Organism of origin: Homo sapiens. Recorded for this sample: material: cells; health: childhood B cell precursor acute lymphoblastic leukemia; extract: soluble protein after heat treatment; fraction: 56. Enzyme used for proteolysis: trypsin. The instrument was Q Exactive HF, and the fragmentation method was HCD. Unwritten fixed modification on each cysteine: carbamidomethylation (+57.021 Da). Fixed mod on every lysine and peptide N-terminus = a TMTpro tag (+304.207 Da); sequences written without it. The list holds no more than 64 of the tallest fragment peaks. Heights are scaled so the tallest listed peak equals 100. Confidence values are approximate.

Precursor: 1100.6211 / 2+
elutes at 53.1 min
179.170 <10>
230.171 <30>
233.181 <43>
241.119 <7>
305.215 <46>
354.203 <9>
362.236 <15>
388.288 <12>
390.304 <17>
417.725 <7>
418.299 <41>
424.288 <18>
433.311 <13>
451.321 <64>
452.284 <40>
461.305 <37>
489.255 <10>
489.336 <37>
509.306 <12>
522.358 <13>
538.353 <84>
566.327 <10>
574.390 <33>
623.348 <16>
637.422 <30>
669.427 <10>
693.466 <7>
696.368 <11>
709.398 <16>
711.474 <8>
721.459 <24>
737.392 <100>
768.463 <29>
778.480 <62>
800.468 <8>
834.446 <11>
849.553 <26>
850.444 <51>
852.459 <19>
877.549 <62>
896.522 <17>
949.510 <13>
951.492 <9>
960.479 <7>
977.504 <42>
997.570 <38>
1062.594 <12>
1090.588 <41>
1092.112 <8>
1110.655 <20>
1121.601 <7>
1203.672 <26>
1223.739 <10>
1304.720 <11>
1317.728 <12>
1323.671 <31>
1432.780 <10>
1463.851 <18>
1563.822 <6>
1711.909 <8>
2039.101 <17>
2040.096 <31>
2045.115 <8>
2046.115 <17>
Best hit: FGGGNPE[Methyl]LLTQMVSK
How sure: highly likely, 90%
Close rivals: none
Formula: C86[13C]14H164N20[15N]4O28S
Precursor mass error: +2.6 ppm
Intensity explained: 52%
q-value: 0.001
Neutral mass: 2199.228 Da
Assignments:
179.170 <10> = ?
230.171 <30> = ?
233.181 <43> = ?
241.119 <7> = PE[Methyl] internal
305.215 <46> = tag ion
354.203 <9> = PE[Methyl]L internal
362.236 <15> = ?
388.288 <12> = ?
390.304 <17> = ?
417.725 <7> = ?
418.299 <41> = ?
424.288 <18> = a1
433.311 <13> = y1-H2O
451.321 <64> = y1
452.284 <40> = b1
461.305 <37> = ?
489.255 <10> = ?
489.336 <37> = ?
509.306 <12> = b2
522.358 <13> = ?
538.353 <84> = y2
566.327 <10> = b3
574.390 <33> = ?
623.348 <16> = b4
637.422 <30> = y3
669.427 <10> = ?
693.466 <7> = ?
696.368 <11> = ?
709.398 <16> = a5
711.474 <8> = ?
721.459 <24> = ?
737.392 <100> = b5
768.463 <29> = y4
778.480 <62> = ?
800.468 <8> = ?
834.446 <11> = b6
849.553 <26> = ?
850.444 <51> = ?
852.459 <19> = ?
877.549 <62> = ?
896.522 <17> = y5
949.510 <13> = a7
951.492 <9> = ?
960.479 <7> = b7-NH3
977.504 <42> = b7
997.570 <38> = y6
1062.594 <12> = a8
1090.588 <41> = b8
1092.112 <8> = p-NH3++
1110.655 <20> = y7
1121.601 <7> = ?
1203.672 <26> = b9
1223.739 <10> = y8
1304.720 <11> = b10
1317.728 <12> = ?
1323.671 <31> = ?
1432.780 <10> = b11
1463.851 <18> = y10
1563.822 <6> = b12
1711.909 <8> = ?
2039.101 <17> = ?
2040.096 <31> = ?
2045.115 <8> = ?
2046.115 <17> = ?